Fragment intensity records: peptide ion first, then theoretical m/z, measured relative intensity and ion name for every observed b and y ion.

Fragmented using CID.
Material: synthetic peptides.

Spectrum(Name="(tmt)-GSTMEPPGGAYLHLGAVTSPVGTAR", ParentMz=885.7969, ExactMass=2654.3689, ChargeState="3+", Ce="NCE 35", peakList={287.192: (2, "b1+"), 300.677: (4, "y6++"), 344.193: (4, "y7++"), 394.717: (2, "y8++"), 404.225: (4, "y4+"), 444.251: (4, "y9++"), 475.271: (6, "b3+"), 503.294: (4, "y5+"), 508.280: (2, "y11++"), 564.822: (6, "y12++"), 600.346: (14, "y6+"), 606.312: (8, "b4+"), 633.352: (18, "y13++"), 687.378: (24, "y7+"), 689.894: (10, "y14++"), 735.354: (48, "b5+"), 764.377: (80, "b13++"), 771.425: (16, "y15++"), 788.426: (44, "y8+"), 806.944: (18, "y16++"), 820.919: (44, "b14++"), 832.407: (24, "b6+"), 835.455: (18, "y17++"), 849.430: (64, "b15++"), 863.965: (78, "y18++"), 887.495: (2, "y9+"), 912.492: (6, "y19++"), 929.460: (6, "b7+"), 934.482: (26, "b17++"), 958.532: (22, "y10+"), 961.018: (50, "y20++"), 985.006: (40, "b18++"), 986.481: (12, "b8+"), 1015.553: (100, "y11+"), 1025.539: (4, "y21++"), 1028.522: (10, "b19++"), 1043.503: (8, "b9+"), 1077.049: (12, "b20++"), 1091.060: (6, "y22++"), 1114.540: (18, "b10+"), 1126.583: (6, "b21++"), 1128.637: (44, "y12+"), 1141.583: (6, "y23++"), 1155.094: (8, "b22++"), 1185.099: (4, "y24++"), 1205.617: (6, "b23++"), 1241.136: (16, "b24++"), 1265.696: (16, "y13+"), 1277.603: (18, "b11+"), 1378.780: (6, "y14+"), 1390.687: (34, "b12+"), 1541.844: (4, "y15+"), 1612.881: (10, "y16+")})

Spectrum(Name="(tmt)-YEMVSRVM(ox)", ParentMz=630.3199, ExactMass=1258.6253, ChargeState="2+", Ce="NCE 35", peakList={265.122: (4, "y2+"), 393.234: (12, "b1+"), 421.223: (1, "y3+"), 498.263: (100, "b6++"), 508.255: (6, "y4+"), 522.276: (30, "b2+"), 547.797: (47, "b7++"), 607.323: (6, "y5+"), 653.317: (14, "b3+"), 738.364: (20, "y6+"), 752.385: (30, "b4+"), 839.417: (8, "b5+"), 867.406: (16, "y7+"), 995.518: (2, "b6+"), 1094.587: (2, "b7+")})

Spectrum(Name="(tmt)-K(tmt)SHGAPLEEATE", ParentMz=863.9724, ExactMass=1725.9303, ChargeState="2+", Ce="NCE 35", peakList={518.819: (6, "b6++"), 575.361: (26, "b7++"), 587.428: (11, "b1+"), 639.882: (62, "b8++"), 674.460: (6, "b2+"), 704.403: (99, "b9++"), 739.922: (100, "b10++"), 788.367: (24, "y7+"), 790.446: (34, "b11++"), 811.519: (20, "b3+"), 868.541: (8, "b4+"), 916.426: (2, "y9+"), 939.578: (60, "b5+"), 1053.485: (5, "y10+"), 1140.517: (5, "y11+"), 1149.714: (4, "b7+"), 1278.757: (3, "b8+"), 1407.800: (1, "b9+")})

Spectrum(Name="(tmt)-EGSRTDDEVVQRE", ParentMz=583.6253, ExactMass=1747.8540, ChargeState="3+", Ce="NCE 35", peakList={304.162: (2, "y2+"), 330.187: (2, "b4++"), 380.203: (3, "y6++"), 380.711: (3, "b5++"), 416.234: (3, "b2+"), 432.220: (6, "y3+"), 438.225: (61, "b6++"), 495.738: (100, "b7++"), 531.289: (20, "y4+"), 545.754: (3, "y9++"), 560.259: (18, "b8++"), 609.794: (21, "b9++"), 630.357: (17, "y5+"), 659.367: (17, "b4+"), 723.357: (10, "b11++"), 759.400: (36, "y6+"), 760.415: (16, "b5+"), 874.427: (32, "y7+"), 875.442: (16, "b6+"), 989.453: (2, "y8+"), 990.469: (2, "b7+"), 1119.512: (1, "b8+")})

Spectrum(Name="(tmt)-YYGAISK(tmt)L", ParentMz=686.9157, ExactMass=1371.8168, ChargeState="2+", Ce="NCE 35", peakList={393.234: (70, "b1+"), 489.360: (19, "y2+"), 490.803: (4, "y7++"), 556.297: (53, "b2+"), 576.392: (63, "y3+"), 613.318: (48, "b3+"), 621.368: (100, "b7++"), 689.476: (2, "y4+"), 760.513: (16, "y5+"), 797.440: (39, "b5+"), 817.534: (70, "y6+"), 884.472: (14, "b6+"), 980.598: (90, "y7+")})

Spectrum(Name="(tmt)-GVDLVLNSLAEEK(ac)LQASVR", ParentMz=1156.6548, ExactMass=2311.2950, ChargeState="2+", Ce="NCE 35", peakList={361.219: (2, "y3+"), 386.260: (8, "b2+"), 432.257: (5, "y4+"), 501.287: (100, "b3+"), 560.315: (7, "y5+"), 586.817: (3, "y10++"), 614.371: (38, "b4+"), 673.399: (10, "y6+"), 686.875: (2, "y12++"), 713.440: (59, "b5+"), 826.524: (34, "b6+"), 843.505: (30, "y7+"), 940.567: (29, "b7+"), 972.547: (29, "y8+"), 976.549: (1, "b16++"), 1013.563: (2, "y18++"), 1027.599: (19, "b8+"), 1101.590: (23, "y9+"), 1140.683: (14, "b9+"), 1172.627: (37, "y10+"), 1211.720: (18, "b10+"), 1285.711: (19, "y11+"), 1340.762: (22, "b11+"), 1372.743: (31, "y12+"), 1469.805: (22, "b12+"), 1486.786: (50, "y13+"), 1599.870: (60, "y14+"), 1639.910: (10, "b13+"), 1698.938: (20, "y15+"), 1752.995: (9, "b14+"), 1812.023: (50, "y16+"), 1881.053: (7, "b15+"), 1927.049: (7, "y17+"), 1952.090: (4, "b16+")})

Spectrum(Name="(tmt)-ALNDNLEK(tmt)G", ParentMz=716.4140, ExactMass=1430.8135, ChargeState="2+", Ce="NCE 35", peakList={301.207: (19, "b1+"), 414.291: (15, "b2+"), 433.297: (32, "y2+"), 452.750: (1, "y6++"), 509.772: (1, "y7++"), 528.334: (14, "b3+"), 562.340: (15, "y3+"), 566.314: (2, "y8++"), 643.361: (100, "b4+"), 675.424: (14, "y4+"), 678.898: (61, "b8++"), 757.404: (13, "b5+"), 789.467: (88, "y5+"), 870.488: (11, "b6+"), 904.494: (14, "y6+"), 999.531: (28, "b7+"), 1018.537: (25, "y7+"), 1131.621: (22, "y8+")})